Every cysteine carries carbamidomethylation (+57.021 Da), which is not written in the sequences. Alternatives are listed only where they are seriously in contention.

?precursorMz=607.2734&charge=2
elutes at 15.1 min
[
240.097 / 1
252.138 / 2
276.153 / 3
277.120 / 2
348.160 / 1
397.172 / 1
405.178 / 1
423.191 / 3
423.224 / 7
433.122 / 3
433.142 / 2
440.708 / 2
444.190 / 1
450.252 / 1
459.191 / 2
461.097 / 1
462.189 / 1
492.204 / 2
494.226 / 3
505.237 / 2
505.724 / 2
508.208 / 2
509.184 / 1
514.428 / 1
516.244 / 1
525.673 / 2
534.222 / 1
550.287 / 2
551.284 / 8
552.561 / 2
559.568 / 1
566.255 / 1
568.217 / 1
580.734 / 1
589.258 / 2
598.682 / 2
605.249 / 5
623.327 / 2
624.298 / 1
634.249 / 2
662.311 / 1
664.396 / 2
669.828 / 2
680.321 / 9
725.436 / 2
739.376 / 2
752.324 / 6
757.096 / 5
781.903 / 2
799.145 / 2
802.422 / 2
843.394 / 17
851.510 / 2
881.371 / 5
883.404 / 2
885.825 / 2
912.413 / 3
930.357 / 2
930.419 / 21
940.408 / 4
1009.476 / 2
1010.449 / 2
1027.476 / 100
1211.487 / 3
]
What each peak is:
1027.48,y8
930.42,y7
843.39,y6
680.32,y5
551.28,y4
423.22,y3
752.32,int. PSYEQF
912.41,y7-H2O
276.15,y2
508.21,int. SYEQ
277.12,int. FE
1010.45,y8-NH3
1009.48,y8-H2O
505.24,y8-H2O^2
505.72,y8-NH3^2
534.22,b5
662.31,y5-H2O
405.18,int. EQF
Proposed peptide: GEPSYEQFEK
Confidence: 99%
Theoretical neutral mass: 1212.5299 Da
Precursor error: +1.9 ppm
Matched intensity: 66%
Backbone bonds with an ion: 7 of 9
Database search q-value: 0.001
Neutral mass: 1212.532 Da

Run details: Proteolytic enzyme: trypsin. MS/MS acquired on timsTOF Pro.